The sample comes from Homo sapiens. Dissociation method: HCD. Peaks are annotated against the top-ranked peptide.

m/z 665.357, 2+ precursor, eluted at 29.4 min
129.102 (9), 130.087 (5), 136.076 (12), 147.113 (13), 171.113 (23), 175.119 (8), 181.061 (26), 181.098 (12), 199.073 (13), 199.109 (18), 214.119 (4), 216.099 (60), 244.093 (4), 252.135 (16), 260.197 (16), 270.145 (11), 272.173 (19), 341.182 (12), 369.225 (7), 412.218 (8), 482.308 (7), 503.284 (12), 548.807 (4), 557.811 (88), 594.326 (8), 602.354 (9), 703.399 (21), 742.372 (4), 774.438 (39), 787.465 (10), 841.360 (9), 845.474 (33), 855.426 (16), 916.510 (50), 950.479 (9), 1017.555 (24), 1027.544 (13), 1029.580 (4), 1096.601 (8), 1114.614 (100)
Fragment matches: 129.102 (y1-H2O), 130.087 (y1-NH3), 147.113 (y1), 171.113 (internal PT-CO), 181.098 (internal PT-H2O), 199.073 (b2-NH3), 199.109 (internal PT), 214.119 (internal AAA), 216.099 (b2), 244.093 (internal QD), 252.135 (internal PTA-H2O), 260.197 (y2), 270.145 (internal PTA), 341.182 (internal PTAA), 412.218 (internal PTAAA), 503.284 (y4), 548.807 (y11-H2O^2), 557.811 (y11^2), 602.354 (y5), 703.399 (y6), 774.438 (y7), 845.474 (y8), 916.510 (y9), 1017.555 (y10), 1096.601 (y11-H2O), 1114.614 (y11)
Interpretation: SQPTAAATVQDIK
Match confidence: 0.99
Formula: C56H96N16O21
Calculated mass: 1328.6936 Da
Observed mass: 1328.699 Da